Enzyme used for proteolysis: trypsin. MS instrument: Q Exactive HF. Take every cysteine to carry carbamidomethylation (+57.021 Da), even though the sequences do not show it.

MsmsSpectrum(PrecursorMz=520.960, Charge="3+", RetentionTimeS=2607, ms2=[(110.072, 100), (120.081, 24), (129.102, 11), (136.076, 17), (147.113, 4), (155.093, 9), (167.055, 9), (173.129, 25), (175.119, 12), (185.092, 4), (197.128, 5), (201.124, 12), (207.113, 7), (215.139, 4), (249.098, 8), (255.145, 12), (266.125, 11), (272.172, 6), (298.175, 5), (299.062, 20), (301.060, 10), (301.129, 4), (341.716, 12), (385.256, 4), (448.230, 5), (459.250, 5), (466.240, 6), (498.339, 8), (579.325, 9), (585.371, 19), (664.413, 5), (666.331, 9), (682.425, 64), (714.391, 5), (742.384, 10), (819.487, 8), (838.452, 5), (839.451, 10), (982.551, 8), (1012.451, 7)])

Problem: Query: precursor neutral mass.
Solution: 1559.858 Da, where the mass equals 3 times (m/z − 1.00728).

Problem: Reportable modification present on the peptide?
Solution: No, there is none to report.

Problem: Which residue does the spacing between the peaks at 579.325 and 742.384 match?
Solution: The spacing comes out at 163.059. That corresponds to tyrosine (Y), residue mass 163.063.

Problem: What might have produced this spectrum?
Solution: HQSIIYHPSLLPR - confident, 99%

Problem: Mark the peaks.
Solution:
immonium H: 110.072
immonium Y: 136.076
int(SI-CO): 173.129
y1: 175.119
int(PS): 185.092
int(SI): 201.124
b2-NH3: 249.098
y2-NH3: 255.145
b2: 266.125
y2: 272.172
int(PSL): 298.175
int(YH): 301.129
y6^2: 341.716
y3: 385.256
b4-H2O: 448.230
b4: 466.240
y4: 498.339
b5: 579.325
y5: 585.371
y6-H2O: 664.413
y6: 682.425
a6: 714.391
b6: 742.384
y7: 819.487
y8: 982.551

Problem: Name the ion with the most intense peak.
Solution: Assignment for m/z 110.072: immonium H, i.e. the immonium ion of histidine.

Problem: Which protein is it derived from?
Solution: formyltetrahydrofolate dehydrogenase (DPMN_000340, A0A9D4RPE9), residues 379 to 391.

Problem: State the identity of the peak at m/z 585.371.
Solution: m/z 585.371 is assigned as y5, that is, the last 5 residues (SLLPR), charge 1+.